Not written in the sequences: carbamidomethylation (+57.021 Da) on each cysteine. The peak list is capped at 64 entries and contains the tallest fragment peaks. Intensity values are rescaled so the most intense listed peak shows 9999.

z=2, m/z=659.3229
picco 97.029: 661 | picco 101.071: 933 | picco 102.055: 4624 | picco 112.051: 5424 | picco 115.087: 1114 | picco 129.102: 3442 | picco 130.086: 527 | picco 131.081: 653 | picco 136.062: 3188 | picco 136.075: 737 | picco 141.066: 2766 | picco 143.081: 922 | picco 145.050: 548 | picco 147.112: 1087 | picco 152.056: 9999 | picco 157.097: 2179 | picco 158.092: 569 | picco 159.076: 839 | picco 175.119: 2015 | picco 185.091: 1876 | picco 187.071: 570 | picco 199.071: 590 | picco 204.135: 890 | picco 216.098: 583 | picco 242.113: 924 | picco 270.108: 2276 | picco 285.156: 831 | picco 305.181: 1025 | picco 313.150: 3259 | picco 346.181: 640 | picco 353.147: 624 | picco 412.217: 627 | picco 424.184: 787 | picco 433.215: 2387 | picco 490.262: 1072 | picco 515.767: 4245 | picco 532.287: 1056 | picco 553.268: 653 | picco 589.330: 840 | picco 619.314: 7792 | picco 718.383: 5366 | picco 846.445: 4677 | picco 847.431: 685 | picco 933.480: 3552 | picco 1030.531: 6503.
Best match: ASEPSGAVSVSGGGR
Posterior probability: 99%
Not ruled out: none found
Modifications: none
Molecular formula: C52H88N18O22
Monoisotopic mass: 1316.6321 Da
Error: -0.6 ppm
Share of listed intensity explained: 62%
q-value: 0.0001
Protein: Uncharacterized protein (PANT1444_LOCUS18352, A0A7S0HYW7)
Position in protein: 87-101
Order not fixed by the main ion series: A1-S2, G6-A7
Peak identities:
175.12,y1
346.18,y4
433.22,y5
532.29,y6
619.31,y7
718.38,y8
846.45,y10
933.48,y11
1030.53,y12
515.77,y12^2
159.08,b2
158.09,y1-NH3
141.07,b2-H2O
270.11,b3-H2O
131.08,a2
157.10,PS-CO internal
185.09,PS internal
216.10,SGA internal
242.11,PSG internal
313.15,PSGA internal
412.22,PSGAV internal
102.06,Imm-E

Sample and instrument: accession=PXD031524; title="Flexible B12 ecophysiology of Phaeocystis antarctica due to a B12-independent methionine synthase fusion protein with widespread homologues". Sample source (organism): Phaeocystis antarctica. Proteolysis: trypsin. The mass spectrometer was Q Exactive.